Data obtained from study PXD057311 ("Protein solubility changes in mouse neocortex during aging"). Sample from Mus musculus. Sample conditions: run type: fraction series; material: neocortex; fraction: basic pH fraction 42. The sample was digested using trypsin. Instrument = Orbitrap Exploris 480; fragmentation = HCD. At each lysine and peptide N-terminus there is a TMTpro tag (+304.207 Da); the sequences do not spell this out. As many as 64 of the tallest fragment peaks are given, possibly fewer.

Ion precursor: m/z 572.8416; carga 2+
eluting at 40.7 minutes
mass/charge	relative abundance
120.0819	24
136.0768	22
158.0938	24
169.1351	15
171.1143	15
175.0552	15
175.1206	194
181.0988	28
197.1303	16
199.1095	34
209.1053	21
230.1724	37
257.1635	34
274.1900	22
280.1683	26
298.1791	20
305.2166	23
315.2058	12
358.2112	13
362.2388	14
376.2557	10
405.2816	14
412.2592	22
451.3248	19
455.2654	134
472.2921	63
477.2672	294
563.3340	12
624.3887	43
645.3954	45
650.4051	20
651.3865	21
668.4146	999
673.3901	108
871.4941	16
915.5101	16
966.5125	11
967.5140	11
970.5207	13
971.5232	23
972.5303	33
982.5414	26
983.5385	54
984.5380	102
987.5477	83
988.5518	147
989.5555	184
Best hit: GDPVPTVR
Conf.: probable, 95%
Alternative assignments: none
PTMs: only the fixed ones; Precursor error: +9.9 ppm; From protein: Roundabout homolog 1 (Robo1, O89026); Position in protein: 248-255; Order not shown by the fragments: P3-V4, P5-T6
Fragment ions: y6 at 668.41, b2 at 477.27, y1 at 175.12, y4-NH3 at 455.27, b4 at 673.39, y4 at 472.29, a4 at 645.40, y2-NH3 at 257.16, int. PT at 199.11, int. PT-H2O at 181.10, int. VPT-H2O at 280.17, y1-NH3 at 158.09, tag ion at 305.22, y2 at 274.19, y6-NH3 at 651.39, int. VPT at 298.18, y6-H2O at 650.41, int. PV at 197.13, b6 at 871.49, int. PT-CO at 171.11, int. PV-CO at 169.14, b1 at 362.24, y3-NH3 at 358.21